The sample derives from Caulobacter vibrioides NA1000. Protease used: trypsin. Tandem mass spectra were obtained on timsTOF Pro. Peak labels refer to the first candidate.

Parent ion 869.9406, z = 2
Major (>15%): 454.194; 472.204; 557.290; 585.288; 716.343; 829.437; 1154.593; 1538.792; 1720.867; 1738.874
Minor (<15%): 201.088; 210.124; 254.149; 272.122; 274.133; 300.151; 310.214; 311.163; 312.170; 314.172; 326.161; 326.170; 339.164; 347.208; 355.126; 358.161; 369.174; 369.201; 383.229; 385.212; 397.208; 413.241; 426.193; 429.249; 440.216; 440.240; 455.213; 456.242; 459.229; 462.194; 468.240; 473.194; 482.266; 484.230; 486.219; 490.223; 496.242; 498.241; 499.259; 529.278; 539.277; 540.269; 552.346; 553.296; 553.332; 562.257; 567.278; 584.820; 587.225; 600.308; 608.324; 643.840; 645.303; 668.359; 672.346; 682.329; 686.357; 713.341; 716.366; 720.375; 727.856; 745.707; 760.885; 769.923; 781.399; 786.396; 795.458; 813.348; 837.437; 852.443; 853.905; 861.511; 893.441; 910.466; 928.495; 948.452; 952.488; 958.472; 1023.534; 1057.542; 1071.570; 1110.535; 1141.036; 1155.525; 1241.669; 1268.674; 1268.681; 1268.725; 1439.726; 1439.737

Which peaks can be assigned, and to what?
369.201: y3, 498.241: y4, 645.303: y5, 716.343: y6, 829.437: y7, 958.472: y8, 1057.542: y9, 529.278: y9²⁺, 1154.593: y10, 1439.726: y13, 720.375: y13²⁺, 1538.792: y14, 201.088: b2, 300.151: b3, 472.204: b5, 585.288: b6, 682.329: b7, 781.399: b8, 910.466: b9, 1023.534: b10, 760.885: y14-H2O²⁺, 339.164: b4-H2O, 454.194: b5-H2O, 567.278: b6-H2O, 557.290: a6, 1738.874: precursor, 272.122: internal VGD, 310.214: internal LPV, 314.172: internal ELA, 326.170: internal DLP, 413.241: internal VELA

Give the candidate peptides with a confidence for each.
EAVGDLPVELAFEGHR
Conf.: 99%
Runners-up: -

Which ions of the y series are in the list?
y3, y4, y5, y6, y7, y8, y9, y10, y13 and y14.

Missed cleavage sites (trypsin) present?
Count: 0.

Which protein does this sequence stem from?
Carboxypeptidase S (CCNA_00773, A0A0H3C6J6), residues 382 to 397.